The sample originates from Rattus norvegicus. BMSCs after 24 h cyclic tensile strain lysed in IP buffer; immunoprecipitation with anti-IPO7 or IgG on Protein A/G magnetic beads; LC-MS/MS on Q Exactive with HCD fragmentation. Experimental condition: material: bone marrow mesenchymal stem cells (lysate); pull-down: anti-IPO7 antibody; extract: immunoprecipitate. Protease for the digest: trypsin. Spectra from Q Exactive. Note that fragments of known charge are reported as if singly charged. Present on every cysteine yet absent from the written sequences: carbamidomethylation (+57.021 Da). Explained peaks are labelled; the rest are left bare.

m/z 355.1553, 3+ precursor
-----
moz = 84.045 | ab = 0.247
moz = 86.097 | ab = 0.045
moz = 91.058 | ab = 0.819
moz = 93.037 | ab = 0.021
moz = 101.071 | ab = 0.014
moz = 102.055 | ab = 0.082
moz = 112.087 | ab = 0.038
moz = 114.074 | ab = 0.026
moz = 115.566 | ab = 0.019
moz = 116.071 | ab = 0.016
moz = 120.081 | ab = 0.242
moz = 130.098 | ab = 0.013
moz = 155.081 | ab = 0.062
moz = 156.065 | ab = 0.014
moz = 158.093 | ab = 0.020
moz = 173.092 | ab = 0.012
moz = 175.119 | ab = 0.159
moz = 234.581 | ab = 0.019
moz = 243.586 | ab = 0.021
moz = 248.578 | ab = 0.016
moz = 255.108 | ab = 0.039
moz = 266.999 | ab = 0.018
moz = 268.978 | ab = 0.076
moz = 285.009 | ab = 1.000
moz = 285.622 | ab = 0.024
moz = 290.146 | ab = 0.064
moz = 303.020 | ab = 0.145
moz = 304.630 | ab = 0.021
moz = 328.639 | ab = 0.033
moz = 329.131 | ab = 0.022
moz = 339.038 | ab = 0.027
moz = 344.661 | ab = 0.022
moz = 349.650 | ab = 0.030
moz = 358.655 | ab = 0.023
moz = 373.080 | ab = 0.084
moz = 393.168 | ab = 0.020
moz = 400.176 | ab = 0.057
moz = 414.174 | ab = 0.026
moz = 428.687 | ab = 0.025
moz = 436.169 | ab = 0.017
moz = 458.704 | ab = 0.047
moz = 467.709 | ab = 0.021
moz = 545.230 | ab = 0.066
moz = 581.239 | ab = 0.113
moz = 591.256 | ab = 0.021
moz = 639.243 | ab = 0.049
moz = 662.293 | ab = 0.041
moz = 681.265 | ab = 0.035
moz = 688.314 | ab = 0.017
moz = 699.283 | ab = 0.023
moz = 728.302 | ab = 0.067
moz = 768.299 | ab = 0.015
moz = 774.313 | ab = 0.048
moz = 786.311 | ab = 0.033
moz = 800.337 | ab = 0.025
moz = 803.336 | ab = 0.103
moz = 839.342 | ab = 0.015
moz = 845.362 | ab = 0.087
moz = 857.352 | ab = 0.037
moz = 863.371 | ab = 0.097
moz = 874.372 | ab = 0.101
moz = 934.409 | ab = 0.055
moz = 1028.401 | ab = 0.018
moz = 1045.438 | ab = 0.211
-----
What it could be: unassigned
Neutral mass: 1062.444 Da